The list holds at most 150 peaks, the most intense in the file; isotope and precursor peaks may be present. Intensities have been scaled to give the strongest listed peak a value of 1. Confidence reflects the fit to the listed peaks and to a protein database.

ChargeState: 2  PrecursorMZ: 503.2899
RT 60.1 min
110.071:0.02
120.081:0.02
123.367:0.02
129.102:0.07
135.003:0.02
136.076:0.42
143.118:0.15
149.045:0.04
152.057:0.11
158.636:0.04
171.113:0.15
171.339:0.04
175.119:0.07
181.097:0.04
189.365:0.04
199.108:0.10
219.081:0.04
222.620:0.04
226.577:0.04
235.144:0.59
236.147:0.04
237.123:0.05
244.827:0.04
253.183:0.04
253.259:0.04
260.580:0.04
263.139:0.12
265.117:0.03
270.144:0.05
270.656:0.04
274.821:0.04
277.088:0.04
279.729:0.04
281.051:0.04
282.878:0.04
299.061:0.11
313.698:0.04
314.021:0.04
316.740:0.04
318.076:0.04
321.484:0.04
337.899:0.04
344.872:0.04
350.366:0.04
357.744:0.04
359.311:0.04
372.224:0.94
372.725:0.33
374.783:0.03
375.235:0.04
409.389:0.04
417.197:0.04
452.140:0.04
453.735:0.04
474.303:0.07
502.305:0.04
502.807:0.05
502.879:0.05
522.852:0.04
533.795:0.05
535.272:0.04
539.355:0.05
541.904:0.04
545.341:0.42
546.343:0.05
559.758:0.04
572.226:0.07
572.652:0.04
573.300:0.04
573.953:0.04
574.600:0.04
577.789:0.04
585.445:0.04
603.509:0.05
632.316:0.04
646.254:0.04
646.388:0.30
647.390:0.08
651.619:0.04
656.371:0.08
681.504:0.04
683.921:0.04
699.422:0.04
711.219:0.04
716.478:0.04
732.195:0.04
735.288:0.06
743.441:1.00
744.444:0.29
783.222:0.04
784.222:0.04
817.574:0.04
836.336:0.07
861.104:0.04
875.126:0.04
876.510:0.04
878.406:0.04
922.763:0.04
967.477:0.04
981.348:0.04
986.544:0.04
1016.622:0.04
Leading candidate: YVPTAVLSR - 99%
PTMs: none
Formula: C46H76N12O13
Mass error: -0.2 ppm
Matched intensity: 60%
Bonds covered: 6 of 8
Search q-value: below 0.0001
Residues whose order the peaks leave open: Y1-V2, L7-S8
Identified fragments:
- y1+, 175.119
- y3+, 375.235
- y4+, 474.303
- y5+, 545.341
- y6+, 646.388
- y7+, 743.441
- y7++, 372.224
- b2+, 263.139
- a2+, 235.144
- AV-CO internal, 143.118
- AV internal, 171.113
- PT-H2O internal, 181.097
- PT internal, 199.108
- PTA internal, 270.144
- imm(Y), 136.076
- a2+ isotope, 236.147
- y7++ isotope, 372.725
- y5+ isotope, 546.343
- y6+ isotope, 647.390
- y7+ isotope, 744.444

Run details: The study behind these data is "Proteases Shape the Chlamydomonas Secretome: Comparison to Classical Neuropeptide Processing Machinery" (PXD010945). Species sampled: Chlamydomonas reinhardtii. Conditions of this sample: material: soluble secretome of mating gametes; extract: SDS-PAGE gel slice, tryptic digest. Protease used: trypsin. The spectra were recorded on Orbitrap Fusion.